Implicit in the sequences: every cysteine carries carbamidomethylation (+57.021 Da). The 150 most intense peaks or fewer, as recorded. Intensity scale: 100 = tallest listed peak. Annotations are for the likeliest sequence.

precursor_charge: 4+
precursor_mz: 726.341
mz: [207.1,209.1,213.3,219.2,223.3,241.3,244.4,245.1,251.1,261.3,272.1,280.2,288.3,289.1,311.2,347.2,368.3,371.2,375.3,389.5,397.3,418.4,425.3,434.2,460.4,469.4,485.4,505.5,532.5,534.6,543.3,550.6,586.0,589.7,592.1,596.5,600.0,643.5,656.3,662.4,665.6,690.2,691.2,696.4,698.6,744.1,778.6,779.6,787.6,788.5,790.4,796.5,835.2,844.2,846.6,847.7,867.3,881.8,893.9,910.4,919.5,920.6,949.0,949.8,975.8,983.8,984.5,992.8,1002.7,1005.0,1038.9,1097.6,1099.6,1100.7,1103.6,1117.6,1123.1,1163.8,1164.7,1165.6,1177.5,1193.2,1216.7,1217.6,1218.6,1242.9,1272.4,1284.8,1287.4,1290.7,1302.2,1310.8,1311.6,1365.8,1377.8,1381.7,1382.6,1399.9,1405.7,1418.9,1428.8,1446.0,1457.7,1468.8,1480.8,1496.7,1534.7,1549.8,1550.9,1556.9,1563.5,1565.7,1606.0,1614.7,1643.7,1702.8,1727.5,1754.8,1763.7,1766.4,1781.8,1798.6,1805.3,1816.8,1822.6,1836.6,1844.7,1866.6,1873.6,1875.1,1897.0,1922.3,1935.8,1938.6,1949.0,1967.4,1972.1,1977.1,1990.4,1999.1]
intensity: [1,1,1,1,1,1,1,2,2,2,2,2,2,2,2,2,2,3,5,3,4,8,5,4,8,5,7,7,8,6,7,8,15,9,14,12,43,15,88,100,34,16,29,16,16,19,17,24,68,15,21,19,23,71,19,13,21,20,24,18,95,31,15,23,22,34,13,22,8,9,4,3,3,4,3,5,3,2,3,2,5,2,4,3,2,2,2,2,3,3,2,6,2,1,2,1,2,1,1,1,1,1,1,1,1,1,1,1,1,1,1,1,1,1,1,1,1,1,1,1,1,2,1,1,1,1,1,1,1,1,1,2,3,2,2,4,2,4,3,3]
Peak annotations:
532.5	y4
744.1	y12^2
787.6	y13^2
844.2	y14^2
893.9	y15^2
643.5	b5
790.4	b6
1117.6	b9
1216.7	b10
665.6	b11^2
778.6	y13-H2O^2
1099.6	b9-H2O
550.6	b9-H2O^2
600.0	b10-H2O^2
371.2	a3
662.4	y17^3 or b16^3
919.5	y8 or b7
983.8	b16-H2O^2 or y17-H2O^2
992.8	y17^2 or b16^2
1217.6	b10 isotope
Candidates, best first:
1) RLEDEFEPTVLSEKYM[+15.9949]TGNDDEIR (high)
Monoisotopic mass: 2901.3338 Da
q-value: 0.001
Observed mass: 2901.335 Da
Residues whose order the peaks leave open: R1-E5, E7-T9, E13-D20, D21-R24

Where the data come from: The analysed material came from Arabidopsis thaliana. The proteins were cleaved with trypsin. The spectra were recorded on LTQ Orbitrap Velos. MS2 resolution: low (0.5 m/z tolerance).